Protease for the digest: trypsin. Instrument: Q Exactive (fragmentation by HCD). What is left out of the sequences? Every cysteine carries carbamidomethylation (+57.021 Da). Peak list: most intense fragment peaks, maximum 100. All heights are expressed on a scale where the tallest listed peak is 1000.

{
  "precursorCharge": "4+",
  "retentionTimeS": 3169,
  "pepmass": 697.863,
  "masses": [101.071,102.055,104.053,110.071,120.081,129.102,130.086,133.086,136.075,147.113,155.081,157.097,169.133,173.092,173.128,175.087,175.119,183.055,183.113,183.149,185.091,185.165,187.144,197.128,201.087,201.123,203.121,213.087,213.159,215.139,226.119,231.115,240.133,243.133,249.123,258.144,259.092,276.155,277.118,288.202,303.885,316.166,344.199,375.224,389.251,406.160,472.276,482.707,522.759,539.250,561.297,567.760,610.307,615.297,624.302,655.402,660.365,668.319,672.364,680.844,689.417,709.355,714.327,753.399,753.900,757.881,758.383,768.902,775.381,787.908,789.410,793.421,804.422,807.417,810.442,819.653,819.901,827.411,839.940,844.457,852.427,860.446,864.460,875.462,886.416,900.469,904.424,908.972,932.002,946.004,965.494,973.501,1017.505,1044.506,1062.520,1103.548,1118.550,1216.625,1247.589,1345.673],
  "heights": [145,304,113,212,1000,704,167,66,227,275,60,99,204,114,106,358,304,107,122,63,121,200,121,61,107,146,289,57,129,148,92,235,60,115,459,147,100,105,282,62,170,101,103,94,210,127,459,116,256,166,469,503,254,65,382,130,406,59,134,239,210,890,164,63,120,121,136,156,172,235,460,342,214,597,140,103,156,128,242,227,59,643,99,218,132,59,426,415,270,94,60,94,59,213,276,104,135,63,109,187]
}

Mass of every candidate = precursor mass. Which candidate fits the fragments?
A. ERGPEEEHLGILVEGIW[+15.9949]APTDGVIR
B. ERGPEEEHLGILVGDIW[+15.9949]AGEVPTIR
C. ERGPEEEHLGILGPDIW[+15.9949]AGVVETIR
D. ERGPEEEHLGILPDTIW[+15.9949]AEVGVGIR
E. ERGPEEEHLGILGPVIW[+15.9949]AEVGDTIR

E
The b and y ions that match come to 9 for A, 9 for B, 11 for C, 8 for D and 17 for E.

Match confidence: 0.90
Peaks accounted for:
102.06,a1
110.07,imm H
175.12,y1
288.20,y2
389.25,y3
482.71,b8++
522.76,y9-H2O++
539.25,b9++
561.30,y5
567.76,b10++
615.30,b11-H2O++
624.30,b11++
660.37,y6
680.84,b12++
709.36,b13++
757.88,b14++
758.38,b14++ isotope
789.41,y7
807.42,b15++
860.45,y8
1044.51,y9-H2O
1062.52,y9
1247.59,b11